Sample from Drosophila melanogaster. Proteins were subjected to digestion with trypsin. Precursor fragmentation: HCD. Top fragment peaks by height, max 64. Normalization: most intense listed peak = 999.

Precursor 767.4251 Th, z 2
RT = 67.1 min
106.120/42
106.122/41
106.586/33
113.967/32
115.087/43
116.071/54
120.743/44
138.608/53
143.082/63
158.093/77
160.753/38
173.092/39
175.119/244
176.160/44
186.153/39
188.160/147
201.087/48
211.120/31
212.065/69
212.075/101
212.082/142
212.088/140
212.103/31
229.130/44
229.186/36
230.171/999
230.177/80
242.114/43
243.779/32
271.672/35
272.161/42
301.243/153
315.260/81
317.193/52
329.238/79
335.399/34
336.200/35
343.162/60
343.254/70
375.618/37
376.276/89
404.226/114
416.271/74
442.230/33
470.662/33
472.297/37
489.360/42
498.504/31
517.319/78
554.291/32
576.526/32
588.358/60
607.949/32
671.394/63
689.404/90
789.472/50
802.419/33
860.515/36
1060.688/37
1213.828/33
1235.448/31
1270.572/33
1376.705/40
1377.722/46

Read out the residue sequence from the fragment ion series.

The 2+ precursor at m/z 767.4251 corresponds to a neutral mass of 1532.836 Da.

y series, C-terminal residue first, counted from water plus a proton (19.018):
y1 175.119: +156.101 = R
y3 317.193: +142.074 = perhaps A + A
y4 404.226: +87.033 = S
The gap from the last y ion to the whole peptide (MH+) is 1129.62, which corresponds to an unresolved gap

Reading from the N-terminal end, the b series starts at a proton (1.007):
b1 329.238: +328.231 = V with the terminal +229.16
b2 416.271: +87.033 = S
b3 517.319: +101.048 = T
b4 588.358: +71.039 = A
b5 689.404: +101.046 = T

b 689.404 plus y 404.226 differs from the neutral mass plus two protons by 441.22 = an unresolved gap

That gives (+229.16)-VSTAT[441.22 Da]S[142.074 Da]R; these steps do not settle the rest.

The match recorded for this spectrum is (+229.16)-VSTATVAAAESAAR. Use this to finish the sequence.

VAAAE accounts for the 441.22 gap (calc. 441.222).
AA accounts for the 142.074 gap (calc. 142.074).
Peptide mass: 1532.836 Da (calculated).

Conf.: very strong, 99%
Labelled peaks: 230.171 -> cleaved tag; 175.119 -> y1; 301.243 -> a1; 404.226 -> y4; 689.404 -> b5; 329.238 -> b1; 517.319 -> b3; 158.093 -> y1-17; 416.271 -> b2; 671.394 -> b5-18; 588.358 -> b4; 343.162 -> int AAAE; 317.193 -> y3; 229.130 -> y2-17; 272.161 -> int ATV